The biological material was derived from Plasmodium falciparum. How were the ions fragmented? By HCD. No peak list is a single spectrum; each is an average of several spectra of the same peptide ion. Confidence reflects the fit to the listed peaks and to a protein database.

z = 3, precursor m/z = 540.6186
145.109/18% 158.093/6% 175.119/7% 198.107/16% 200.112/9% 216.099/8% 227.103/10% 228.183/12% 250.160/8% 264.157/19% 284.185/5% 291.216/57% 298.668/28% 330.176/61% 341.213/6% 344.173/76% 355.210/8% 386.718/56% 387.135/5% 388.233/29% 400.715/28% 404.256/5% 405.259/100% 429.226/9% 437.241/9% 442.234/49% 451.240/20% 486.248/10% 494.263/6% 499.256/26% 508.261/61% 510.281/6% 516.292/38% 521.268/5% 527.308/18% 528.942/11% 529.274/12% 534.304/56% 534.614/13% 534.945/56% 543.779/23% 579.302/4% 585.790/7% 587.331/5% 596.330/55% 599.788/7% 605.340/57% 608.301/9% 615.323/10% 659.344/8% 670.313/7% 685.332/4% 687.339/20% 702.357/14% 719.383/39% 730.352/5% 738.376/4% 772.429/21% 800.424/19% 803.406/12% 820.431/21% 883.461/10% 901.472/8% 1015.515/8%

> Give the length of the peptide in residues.
Number of residues: 11.

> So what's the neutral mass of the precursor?
1618.834 Da, from (m/z − 1.00728) × 3.

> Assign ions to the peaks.
mz,ion
405.259,y2
344.173,b4++
508.261,b7++
605.340,y4
291.216,y1
534.304,y3
534.945,p-NH3+++
442.234,b6-H2O++
719.383,y5
516.292,y3-H2O
388.233,y2-NH3
400.715,b5++
499.256,b7-H2O++
543.779,b8++
772.429,a5
820.431,y6
451.240,b6++
687.339,b4
800.424,b5
264.157,b3++
145.109,intact tag
527.308,b3
702.357,y5-NH3
534.614,p-H2O+++
803.406,y6-NH3
883.461,b6-H2O
227.103,int PE
608.301,b9++
659.344,a4
1015.515,b7
216.099,int TN
901.472,b6
670.313,b4-NH3
599.788,b9-NH3++
510.281,b3-NH3
387.135,int PEC[+57.0215]
587.331,y4-H2O

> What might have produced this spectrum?
[+144.1021]-RPEC[+57.0215]ITNAENK[+144.1021]
Est. probability: 99%
Next best: -